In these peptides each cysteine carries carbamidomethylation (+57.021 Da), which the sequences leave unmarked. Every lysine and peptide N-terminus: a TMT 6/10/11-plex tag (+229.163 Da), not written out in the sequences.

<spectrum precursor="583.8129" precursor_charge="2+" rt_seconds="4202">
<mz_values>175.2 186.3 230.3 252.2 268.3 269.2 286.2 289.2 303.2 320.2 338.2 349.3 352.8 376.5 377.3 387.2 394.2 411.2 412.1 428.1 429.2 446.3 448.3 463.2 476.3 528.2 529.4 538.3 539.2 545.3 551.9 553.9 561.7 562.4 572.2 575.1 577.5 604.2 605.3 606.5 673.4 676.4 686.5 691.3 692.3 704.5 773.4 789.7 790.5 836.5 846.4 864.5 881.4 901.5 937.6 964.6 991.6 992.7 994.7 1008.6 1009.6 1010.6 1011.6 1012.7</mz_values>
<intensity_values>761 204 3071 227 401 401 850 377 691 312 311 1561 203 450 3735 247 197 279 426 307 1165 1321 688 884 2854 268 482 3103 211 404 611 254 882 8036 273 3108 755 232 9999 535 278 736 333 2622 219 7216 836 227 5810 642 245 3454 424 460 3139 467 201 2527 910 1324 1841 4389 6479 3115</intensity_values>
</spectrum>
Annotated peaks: y(1) 175.2, y(2) 303.2, y(3) 463.2, y(4) 562.4, y(5) 691.3, y(6) 790.5, b(1) 377.3, b(2) 476.3, b(3) 605.3, b(4) 704.5, b(5) 864.5, b(6) 992.7, y(2)-NH3 286.2, y(3)-NH3 446.3, y(4)-NH3 545.3, y(5)-H2O 673.4, y(6)-NH3 773.4, b(4)-H2O 686.5, b(5)-H2O 846.4, a(1) 349.3, a(2) 448.3, a(3) 577.5, a(4) 676.4, a(5) 836.5, a(6) 964.6, parent-H2O++ 575.1, b(3) isotope 606.5, y(5) isotope 692.3
Call: FVEVCQR
Conf.: very high, 99%
Modified residues: only the fixed ones | Chemical formula: C48[13C]4H84N13[15N]O14S | Error: -0.4 ppm | Explained intensity: 62% | Bond coverage: 6 of 6 | Protein: Acetyl-CoA synthetase (PAPYR_1269, A0ABQ8UX06) | Measured neutral mass: 1165.611 Da

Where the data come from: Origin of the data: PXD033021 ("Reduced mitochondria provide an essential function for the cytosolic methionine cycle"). Biological source: Paratrimastix pyriformis. Experimental condition: material: cells; tmt channels: differential centrifugation subcellular fractions (LOPIT). Protease: trypsin. The instrument was Orbitrap Fusion, and the fragmentation method was CID. Fragments were measured at unit resolution, so match them within 0.5 m/z.